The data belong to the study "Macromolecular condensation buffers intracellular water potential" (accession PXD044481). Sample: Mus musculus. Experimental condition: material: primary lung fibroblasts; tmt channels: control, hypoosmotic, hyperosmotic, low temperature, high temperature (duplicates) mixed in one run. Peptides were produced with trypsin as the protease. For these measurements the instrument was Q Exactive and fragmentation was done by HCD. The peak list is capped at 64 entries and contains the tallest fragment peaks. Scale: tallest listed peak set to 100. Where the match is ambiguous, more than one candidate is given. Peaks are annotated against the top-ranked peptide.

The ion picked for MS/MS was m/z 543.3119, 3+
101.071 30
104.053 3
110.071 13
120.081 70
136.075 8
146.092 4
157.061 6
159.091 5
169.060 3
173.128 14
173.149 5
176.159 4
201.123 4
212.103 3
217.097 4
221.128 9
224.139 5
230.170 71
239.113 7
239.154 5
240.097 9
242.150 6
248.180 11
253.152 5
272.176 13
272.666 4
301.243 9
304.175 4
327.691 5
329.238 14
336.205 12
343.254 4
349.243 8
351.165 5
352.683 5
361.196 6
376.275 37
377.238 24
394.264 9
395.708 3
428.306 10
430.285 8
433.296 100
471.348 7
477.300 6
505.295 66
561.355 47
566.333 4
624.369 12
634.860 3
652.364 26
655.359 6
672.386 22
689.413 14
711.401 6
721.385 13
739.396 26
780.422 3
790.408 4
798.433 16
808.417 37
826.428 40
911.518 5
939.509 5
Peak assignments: y2 at 433.30; tag ion at 230.17; imm F at 120.08; b2 at 505.30; y3 at 561.36; b5 at 826.43; y1 at 376.28; b5-H2O at 808.42; imm Q at 101.07; b3 at 652.36; b4 at 739.40; b1 at 377.24; y4-NH3 at 672.39; a5 at 798.43; int SL-CO at 173.13; y4 at 689.41; b4-H2O at 721.39; a3 at 624.37; a1 at 349.24; int LQ at 242.15; a2 at 477.30; a4 at 711.40; b6 at 939.51; a6 at 911.52; int SL at 201.12; y3-NH3²⁺ at 272.67
Plausible peptides:
#1 (tmt)-FQFSSLQQGK(tmt), 99%
Bonds covered: 9 of 9
Neutral mass: 1626.914 Da
Order taken from the database: none